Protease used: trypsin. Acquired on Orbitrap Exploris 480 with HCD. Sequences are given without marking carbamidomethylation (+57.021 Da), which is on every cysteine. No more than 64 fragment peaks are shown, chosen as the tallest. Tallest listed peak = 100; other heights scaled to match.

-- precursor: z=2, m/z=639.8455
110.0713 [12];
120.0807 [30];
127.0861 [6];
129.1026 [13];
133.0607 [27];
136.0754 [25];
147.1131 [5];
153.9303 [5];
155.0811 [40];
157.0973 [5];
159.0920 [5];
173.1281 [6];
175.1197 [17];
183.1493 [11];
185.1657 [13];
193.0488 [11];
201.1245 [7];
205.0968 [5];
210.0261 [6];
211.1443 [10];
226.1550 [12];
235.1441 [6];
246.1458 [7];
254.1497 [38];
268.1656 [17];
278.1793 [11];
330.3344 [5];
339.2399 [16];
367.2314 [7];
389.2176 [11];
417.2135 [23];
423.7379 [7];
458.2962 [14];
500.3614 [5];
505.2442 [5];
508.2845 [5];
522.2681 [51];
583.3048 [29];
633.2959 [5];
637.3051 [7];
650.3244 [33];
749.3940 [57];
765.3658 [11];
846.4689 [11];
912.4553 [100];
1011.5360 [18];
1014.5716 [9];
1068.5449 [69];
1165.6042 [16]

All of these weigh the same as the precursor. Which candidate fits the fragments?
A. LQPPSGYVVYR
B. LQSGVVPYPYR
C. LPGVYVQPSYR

LPGVYVQPSYR, choice C. Matched fragment ions of the b and y series: 3 for A, 3 for B and 12 for C.

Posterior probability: 0.99
Identified fragments:
- y7, 912.4553
- y9, 1068.5449
- y6, 749.3940
- y4, 522.2681
- internal PG, 155.0811
- internal PGV, 254.1497
- y5, 650.3244
- y10^2, 583.3048
- Imm-Y, 136.0754
- internal PGVY, 417.2135
- y8, 1011.5360
- b3, 268.1656
- y1, 175.1197
- y10, 1165.6042
- a4, 339.2399
- internal GV-28, 129.1026
- a2, 183.1493
- b2, 211.1443
- b4, 367.2314
- internal PG-28, 127.0861
- internal GV, 157.0973
- y5-17, 633.2959
- y4-17, 505.2442